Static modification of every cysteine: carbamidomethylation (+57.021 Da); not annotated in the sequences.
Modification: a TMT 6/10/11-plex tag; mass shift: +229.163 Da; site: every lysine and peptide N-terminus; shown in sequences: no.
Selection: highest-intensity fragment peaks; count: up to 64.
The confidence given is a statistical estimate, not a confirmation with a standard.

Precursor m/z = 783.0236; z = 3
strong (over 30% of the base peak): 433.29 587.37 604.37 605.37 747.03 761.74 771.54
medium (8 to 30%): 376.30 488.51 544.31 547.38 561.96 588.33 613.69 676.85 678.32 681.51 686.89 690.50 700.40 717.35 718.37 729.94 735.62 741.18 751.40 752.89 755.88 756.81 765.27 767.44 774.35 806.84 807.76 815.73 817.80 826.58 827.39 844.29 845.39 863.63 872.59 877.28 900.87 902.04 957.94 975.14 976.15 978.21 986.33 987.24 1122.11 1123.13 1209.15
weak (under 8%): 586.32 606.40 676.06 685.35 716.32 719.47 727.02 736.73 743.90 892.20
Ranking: {"QGEN(deam)GQMM(ox)SCTCLGNGK": "95%"}
Modified residues: deamidation on N4 and oxidation on M8
Cleavages seen: 12 of 16
Taxon: Homo sapiens
Precursor neutral mass: 2346.049 Da
Order taken from the database: Q1-E3, N4-G5, S9-C10
Fragment annotation:
  376.30 y1
  433.29 y2
  547.38 y3
  604.37 y4
  717.35 y5
  877.28 y6
  613.69 y9^2+
  686.89 y10^2+
  544.31 b3
  716.32 b5
  844.29 b6
  561.96 b8^2+
  685.35 b10^2+
  815.73 b12^2+
  872.59 b13^2+
  900.87 b14^2+
  586.32 y4-H2O
  587.37 y4-NH3
  700.40 y5-NH3
  827.39 b6-NH3
  727.02 b11-H2O^2+
  957.94 b15^2+ or y15-H2O^2+
  986.33 b16^2+ or y16-H2O^2+
  588.33 y4-NH3 isotope
  718.37 y5 isotope
  845.39 b6 isotope

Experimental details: The sample comes from Homo sapiens. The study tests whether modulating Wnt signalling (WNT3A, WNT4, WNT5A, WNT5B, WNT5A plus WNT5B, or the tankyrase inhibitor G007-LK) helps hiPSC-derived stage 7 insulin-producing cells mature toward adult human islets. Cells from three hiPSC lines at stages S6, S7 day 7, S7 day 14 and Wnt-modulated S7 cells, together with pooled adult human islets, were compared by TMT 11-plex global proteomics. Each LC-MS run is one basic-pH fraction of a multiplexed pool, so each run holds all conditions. Sample conditions: run type: fraction series; material: hiPSC-derived pancreatic endocrine cells and adult pancreatic islets (mixed in TMT pool); extract: basic pH reversed-phase peptide fraction. For digestion, trypsin was used. Instrument: Orbitrap Fusion (fragmentation by CID). MS2 resolution: low (0.5 m/z tolerance).